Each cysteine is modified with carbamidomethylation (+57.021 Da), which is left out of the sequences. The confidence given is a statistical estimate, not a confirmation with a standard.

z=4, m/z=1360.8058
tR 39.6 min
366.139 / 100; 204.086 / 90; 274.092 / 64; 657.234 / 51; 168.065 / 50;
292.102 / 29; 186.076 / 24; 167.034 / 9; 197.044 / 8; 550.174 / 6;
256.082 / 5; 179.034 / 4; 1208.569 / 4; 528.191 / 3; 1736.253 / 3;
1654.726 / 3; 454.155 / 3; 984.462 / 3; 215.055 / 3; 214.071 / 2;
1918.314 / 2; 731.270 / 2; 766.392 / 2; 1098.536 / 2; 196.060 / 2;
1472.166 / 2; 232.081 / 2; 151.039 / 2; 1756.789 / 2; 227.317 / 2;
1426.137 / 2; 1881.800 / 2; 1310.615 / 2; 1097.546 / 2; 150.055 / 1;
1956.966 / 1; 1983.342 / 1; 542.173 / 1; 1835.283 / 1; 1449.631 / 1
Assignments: -
Assignment: not identified

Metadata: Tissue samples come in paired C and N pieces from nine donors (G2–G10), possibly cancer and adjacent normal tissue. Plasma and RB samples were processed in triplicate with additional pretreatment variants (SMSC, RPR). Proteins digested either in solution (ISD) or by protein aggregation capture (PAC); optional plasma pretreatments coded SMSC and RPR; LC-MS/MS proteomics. The sample: material: plasma. Digestion enzyme: trypsin. The fragments were produced by HCD.